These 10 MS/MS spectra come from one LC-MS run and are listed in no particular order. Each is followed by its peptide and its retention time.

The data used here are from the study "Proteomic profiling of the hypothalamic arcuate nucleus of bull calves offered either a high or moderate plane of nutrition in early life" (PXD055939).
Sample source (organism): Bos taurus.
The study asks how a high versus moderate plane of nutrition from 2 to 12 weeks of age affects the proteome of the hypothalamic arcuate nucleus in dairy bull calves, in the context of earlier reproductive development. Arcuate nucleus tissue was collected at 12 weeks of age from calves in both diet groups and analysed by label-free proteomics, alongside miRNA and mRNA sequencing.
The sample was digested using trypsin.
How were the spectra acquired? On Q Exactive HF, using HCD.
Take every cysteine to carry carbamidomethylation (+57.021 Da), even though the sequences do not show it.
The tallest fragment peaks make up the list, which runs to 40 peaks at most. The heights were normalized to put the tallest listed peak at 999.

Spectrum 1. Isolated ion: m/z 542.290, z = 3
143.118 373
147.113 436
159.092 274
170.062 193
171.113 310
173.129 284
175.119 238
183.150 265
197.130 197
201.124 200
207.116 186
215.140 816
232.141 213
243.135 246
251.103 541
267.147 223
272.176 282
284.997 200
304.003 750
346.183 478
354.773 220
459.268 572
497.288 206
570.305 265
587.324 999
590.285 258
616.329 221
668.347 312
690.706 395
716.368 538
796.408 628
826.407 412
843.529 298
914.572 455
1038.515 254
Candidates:
1) NGVHFLQLEQINGR - confident, 99%
Fragment ions: 175.119 -> y1 | 232.141 -> y2 | 346.183 -> y3 | 459.268 -> y4 | 587.324 -> y5 | 716.368 -> y6 | 668.347 -> b6 | 796.408 -> b7 | 570.305 -> y5-NH3 | 497.288 -> int. VHFL
tR = 71.1 min

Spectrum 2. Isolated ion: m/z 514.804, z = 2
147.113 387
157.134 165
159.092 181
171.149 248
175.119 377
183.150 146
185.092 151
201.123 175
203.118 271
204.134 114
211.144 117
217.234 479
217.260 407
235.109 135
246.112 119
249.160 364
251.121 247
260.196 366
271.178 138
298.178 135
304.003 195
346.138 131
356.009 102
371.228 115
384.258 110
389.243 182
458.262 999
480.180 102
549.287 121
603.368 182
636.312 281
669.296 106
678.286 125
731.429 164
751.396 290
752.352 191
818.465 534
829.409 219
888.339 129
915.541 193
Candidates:
1) LPSQTLELK - confident, 99%
Fragment ions: 147.113 -> y1 | 260.196 -> y2 | 389.243 -> y3 | 603.368 -> y5 | 731.429 -> y6 | 818.465 -> y7 | 458.262 -> y8++ | 211.144 -> b2 | 298.178 -> b3 | 371.228 -> y3-H2O | 751.396 -> b7-H2O | 183.150 -> a2
tR = 50.4 min

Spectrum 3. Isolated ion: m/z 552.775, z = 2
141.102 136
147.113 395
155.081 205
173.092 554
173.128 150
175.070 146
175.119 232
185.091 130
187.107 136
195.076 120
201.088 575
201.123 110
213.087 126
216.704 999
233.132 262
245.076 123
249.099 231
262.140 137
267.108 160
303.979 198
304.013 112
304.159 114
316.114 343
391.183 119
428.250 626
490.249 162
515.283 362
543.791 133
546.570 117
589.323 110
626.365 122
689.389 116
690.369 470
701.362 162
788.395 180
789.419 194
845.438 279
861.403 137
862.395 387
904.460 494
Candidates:
1) AEDVTVVEDK - confident, 99%
Fragment ions: 147.113 -> y1 | 262.140 -> y2 | 391.183 -> y3 | 490.249 -> y4 | 589.323 -> y5 | 690.369 -> y6 | 904.460 -> y8 | 201.088 -> b2 | 316.114 -> b3 | 173.092 -> a2
Probable co-eluting peptide: DSNSWSPPSK (2+), giving 428.250 -> y4 | 515.283 -> y5 | 701.362 -> y6 | 788.395 -> y7
tR = 29.5 min

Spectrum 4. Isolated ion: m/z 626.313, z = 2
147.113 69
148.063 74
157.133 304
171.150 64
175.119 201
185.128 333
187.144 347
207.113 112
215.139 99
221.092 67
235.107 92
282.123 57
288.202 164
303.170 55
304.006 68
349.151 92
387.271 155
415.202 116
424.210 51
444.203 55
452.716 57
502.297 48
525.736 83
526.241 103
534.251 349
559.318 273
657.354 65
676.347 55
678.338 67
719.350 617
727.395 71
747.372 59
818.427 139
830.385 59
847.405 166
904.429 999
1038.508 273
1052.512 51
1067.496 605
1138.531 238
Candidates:
1) IAYGQCGDVLR - confident, 99%
Fragment ions: 175.119 -> y1 | 288.202 -> y2 | 387.271 -> y3 | 502.297 -> y4 | 559.318 -> y5 | 719.350 -> y6 | 847.405 -> y7 | 424.210 -> y7++ | 904.429 -> y8 | 452.716 -> y8++ | 1067.496 -> y9 | 534.251 -> y9++ | 1138.531 -> y10 | 185.128 -> b2 | 830.385 -> y7-NH3 | 415.202 -> y7-H2O++ | 444.203 -> y8-NH3++ | 525.736 -> y9-NH3++ | 157.133 -> a2 | 207.113 -> int. AY-CO | 221.092 -> int. YG | 235.107 -> int. AY | 349.151 -> int. YGQ | 526.241 -> y9-NH3++ isotope
tR = 45.2 min

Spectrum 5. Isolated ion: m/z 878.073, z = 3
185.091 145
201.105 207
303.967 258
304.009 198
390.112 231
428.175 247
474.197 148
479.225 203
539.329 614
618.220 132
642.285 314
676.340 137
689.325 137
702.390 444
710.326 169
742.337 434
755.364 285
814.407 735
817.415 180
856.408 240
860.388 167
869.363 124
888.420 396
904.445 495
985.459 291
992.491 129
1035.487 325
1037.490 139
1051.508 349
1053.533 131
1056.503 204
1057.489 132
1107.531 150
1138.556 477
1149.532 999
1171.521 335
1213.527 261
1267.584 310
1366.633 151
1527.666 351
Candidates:
1) GSIRDFPDFNPSQDAETLYNAM[Oxidation]K - confident, 99%
Fragment ions: 479.225 -> y4 | 642.285 -> y5 | 755.364 -> y6 | 856.408 -> y7 | 985.459 -> y8 | 1056.503 -> y9 | 1171.521 -> y10 | 742.337 -> y13++ | 676.340 -> b6 | 888.420 -> b8 | 1035.487 -> b9 | 1149.532 -> b10 | 1107.531 -> y10-CH4SO | 428.175 -> int. PSQD | 474.197 -> int. PDFN
tR = 82.7 min

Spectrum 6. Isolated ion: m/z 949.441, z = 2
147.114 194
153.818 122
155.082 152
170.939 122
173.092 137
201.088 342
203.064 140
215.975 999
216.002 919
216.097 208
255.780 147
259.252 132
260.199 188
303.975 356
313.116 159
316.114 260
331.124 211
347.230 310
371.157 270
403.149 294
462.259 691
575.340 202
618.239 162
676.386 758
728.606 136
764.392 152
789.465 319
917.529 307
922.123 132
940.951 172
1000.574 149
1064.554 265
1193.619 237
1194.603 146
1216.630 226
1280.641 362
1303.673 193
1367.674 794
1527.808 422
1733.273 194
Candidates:
1) AEDSQSSEM[Oxidation]QLTIDSLK - confident, 99%
Fragment ions: 147.114 -> y1 | 260.199 -> y2 | 347.230 -> y3 | 462.259 -> y4 | 575.340 -> y5 | 676.386 -> y6 | 789.465 -> y7 | 917.529 -> y8 | 1064.554 -> y9 | 1193.619 -> y10 | 1280.641 -> y11 | 1367.674 -> y12 | 201.088 -> b2 | 316.114 -> b3 | 403.149 -> b4 | 618.239 -> b6 | 1000.574 -> y9-CH4SO | 1303.673 -> y12-CH4SO | 173.092 -> a2 | 216.097 -> int. SQ | 313.116 -> int. DSQ-H2O | 331.124 -> int. DSQ
tR = 56.7 min

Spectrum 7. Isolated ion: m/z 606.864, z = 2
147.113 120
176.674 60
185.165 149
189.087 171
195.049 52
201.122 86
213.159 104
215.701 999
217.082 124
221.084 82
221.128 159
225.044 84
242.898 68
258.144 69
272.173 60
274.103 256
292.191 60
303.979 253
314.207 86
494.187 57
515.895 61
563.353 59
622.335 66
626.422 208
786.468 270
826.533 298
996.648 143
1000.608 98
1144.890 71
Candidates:
1) SEGLSLPVLAVK - confident, 99%
Fragment ions: 147.113 -> y1 | 626.422 -> y6 | 826.533 -> y8 | 996.648 -> y10 | 563.353 -> y11++ | 217.082 -> b2 | 274.103 -> b3 | 189.087 -> a2 | 258.144 -> int. GLS | 314.207 -> int. LSL
tR = 89.2 min

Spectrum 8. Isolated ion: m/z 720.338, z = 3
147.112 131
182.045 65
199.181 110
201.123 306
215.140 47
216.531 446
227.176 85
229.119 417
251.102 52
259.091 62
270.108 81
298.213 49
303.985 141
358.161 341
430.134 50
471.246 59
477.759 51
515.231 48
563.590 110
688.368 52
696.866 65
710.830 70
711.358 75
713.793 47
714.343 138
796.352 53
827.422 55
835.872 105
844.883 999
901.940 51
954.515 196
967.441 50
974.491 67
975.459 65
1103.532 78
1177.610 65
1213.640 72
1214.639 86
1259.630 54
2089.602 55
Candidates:
1) VEELPGDCGVEFIHDESVK - confident, 99%
Fragment ions: 147.112 -> y1 | 714.343 -> y6 | 827.422 -> y7 | 974.491 -> y8 | 1103.532 -> y9 | 1259.630 -> y11 | 796.352 -> y14++ | 844.883 -> y15++ | 229.119 -> b2 | 358.161 -> b3 | 471.246 -> b4 | 835.872 -> y15-H2O++ | 201.123 -> a2 | 259.091 -> int. EE | 270.108 -> int. PGD
tR = 69.7 min

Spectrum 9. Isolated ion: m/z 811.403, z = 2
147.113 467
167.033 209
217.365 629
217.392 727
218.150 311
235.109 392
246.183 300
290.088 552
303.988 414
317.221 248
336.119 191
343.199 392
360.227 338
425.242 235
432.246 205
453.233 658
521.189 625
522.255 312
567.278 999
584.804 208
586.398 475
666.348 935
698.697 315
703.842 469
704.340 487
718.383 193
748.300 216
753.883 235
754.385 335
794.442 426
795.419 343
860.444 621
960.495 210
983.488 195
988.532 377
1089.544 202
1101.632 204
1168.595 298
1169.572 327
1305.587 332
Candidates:
1) DFEELKAEEVDVAK - confident, 99%
Fragment ions: 147.113 -> y1 | 218.150 -> y2 | 317.221 -> y3 | 432.246 -> y4 | 860.444 -> y8 | 988.532 -> y9 | 753.883 -> y13++ | 521.189 -> b4 | 1305.587 -> b11 | 235.109 -> a2 | 754.385 -> y13++ isotope
tR = 59.2 min

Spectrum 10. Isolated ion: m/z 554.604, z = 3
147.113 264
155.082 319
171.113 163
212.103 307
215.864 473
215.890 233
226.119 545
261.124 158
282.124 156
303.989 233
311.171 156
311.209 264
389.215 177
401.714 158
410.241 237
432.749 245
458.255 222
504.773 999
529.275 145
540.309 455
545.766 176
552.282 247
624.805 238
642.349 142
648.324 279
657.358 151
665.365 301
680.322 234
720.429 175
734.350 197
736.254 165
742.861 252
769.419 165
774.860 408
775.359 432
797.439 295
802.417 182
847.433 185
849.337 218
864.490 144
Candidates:
1) LGDQM[Oxidation]ADLHLYNQK - confident, 99%
Fragment ions: 147.113 -> y1 | 389.215 -> y3 | 552.282 -> y4 | 665.365 -> y5 | 802.417 -> y6 | 401.714 -> y6++ | 458.255 -> y7++ | 624.805 -> y10++ | 774.860 -> y13++ | 171.113 -> b2 | 680.322 -> y11-NH3++ | 742.861 -> y13-CH4SO++ | 775.359 -> y13++ isotope
tR = 44.7 min